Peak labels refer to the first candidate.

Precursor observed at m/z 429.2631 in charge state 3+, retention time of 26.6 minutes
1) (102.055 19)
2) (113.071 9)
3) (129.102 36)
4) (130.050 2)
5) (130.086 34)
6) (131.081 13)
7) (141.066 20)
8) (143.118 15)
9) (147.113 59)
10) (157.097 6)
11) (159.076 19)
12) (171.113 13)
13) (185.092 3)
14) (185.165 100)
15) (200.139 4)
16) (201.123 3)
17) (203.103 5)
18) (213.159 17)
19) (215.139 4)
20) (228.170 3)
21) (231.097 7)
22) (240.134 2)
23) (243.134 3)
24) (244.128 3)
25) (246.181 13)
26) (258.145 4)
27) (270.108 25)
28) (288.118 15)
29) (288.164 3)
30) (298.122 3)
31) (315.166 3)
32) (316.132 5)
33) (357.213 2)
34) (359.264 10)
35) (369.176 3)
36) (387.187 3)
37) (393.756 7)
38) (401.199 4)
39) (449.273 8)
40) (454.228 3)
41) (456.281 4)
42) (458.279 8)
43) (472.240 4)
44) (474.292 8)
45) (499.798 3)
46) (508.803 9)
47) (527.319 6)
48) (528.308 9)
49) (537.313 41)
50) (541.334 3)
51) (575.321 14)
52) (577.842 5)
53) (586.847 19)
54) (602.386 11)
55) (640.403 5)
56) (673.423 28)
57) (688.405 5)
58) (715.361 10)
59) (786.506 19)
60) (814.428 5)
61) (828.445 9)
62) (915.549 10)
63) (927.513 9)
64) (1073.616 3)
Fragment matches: 102.06 [immonium E], 129.10 [y_1-H2O], 130.09 [y_1-NH3], 131.08 [int GT-CO], 141.07 [int GT-H2O], 147.11 [y_1], 157.10 [int VG], 159.08 [int GT], 185.17 [a_2], 200.14 [int AK], 203.10 [int TE-CO], 213.16 [b_2], 215.14 [int EL-CO], 228.17 [y_2-H2O], 231.10 [int TE], 240.13 [int VGT-H2O], 243.13 [int EL], 244.13 [int KD], 246.18 [y_2], 258.15 [int VGT], 270.11 [int GTE-H2O], 288.12 [int GTE], 315.17 [int AKD], 357.21 [int KDI], 359.26 [y_3], 387.19 [int VGTE], 393.76 [y_7 2+], 401.20 [int GTEL], 449.27 [y_8-H2O 2+], 456.28 [y_4-H2O], 458.28 [y_8 2+], 474.29 [y_4], 499.80 [y_9-H2O 2+], 508.80 [y_9 2+], 528.31 [y_10-H2O 2+], 537.31 [y_10 2+], 577.84 [y_11-H2O 2+], 586.85 [y_11 2+], 602.39 [y_5], 673.42 [y_6], 786.51 [y_7], 915.55 [y_8], 927.51 [b_9], 1073.62 [y_10]
Potential peptides:
  IVGTELAKDIVK 99%
Modifications: none
Calculated monoisotopic mass: 1284.7653 Da
Mass error: +1.7 ppm
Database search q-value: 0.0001
Protein match: Ribose-5-phosphate isomerase B (rpiB, C7GF79)
Position in protein: 114-125
Organism: Roseburia intestinalis
Stretches of unproven order: none

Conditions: Taxonomy: Roseburia intestinalis L1-82. Conditions of this sample: strain: L1-82; genome: PRJNA30005; medium: YCFA with 0.5% glucose; time: mid-exponential phase. Cleaved with trypsin. Instrument and fragmentation method: Q Exactive, HCD.